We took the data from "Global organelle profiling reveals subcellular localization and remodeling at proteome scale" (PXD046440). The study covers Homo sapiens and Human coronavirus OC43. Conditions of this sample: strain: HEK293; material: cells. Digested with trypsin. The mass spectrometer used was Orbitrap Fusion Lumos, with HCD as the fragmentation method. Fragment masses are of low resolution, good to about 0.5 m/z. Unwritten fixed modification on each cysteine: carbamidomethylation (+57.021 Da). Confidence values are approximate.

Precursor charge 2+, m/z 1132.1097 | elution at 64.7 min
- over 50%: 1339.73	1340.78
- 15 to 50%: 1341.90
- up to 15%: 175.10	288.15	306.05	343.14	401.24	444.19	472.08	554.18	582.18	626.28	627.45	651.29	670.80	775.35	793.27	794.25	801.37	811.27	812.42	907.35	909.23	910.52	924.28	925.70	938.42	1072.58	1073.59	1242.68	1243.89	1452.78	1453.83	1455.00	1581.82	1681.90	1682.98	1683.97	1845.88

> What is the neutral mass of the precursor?
2262.205 Da, obtained as 2 × (m/z − 1.00728).

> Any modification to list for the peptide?
Nope.

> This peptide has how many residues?
Peptide length = 21 residues.

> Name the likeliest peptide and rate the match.
FASLYTQIPGLYGPEGILPAR
Reliability: very high, 99%

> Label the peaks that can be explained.
175.10 = y1; 288.15 = b3-H2O; 306.05 = b3; 343.14 = y3; 401.24 = b4-H2O; 554.18 = a5; 582.18 = b5; 626.28 = y6; 670.80 = y13++; 793.27 = b7-H2O; 811.27 = b7; 907.35 = b8-NH3; 1072.58 = y10; 1073.59 = y10 13C; 1242.68 = y12; 1339.73 = y13; 1452.78 = y14; 1681.90 = y16

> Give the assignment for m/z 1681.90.
m/z 1681.90 represents y16, namely the last 16 residues (TQIPGLYGPEGILPAR), charge 1+.

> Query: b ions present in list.
b3, b5 and b7.

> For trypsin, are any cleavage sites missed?
None were missed.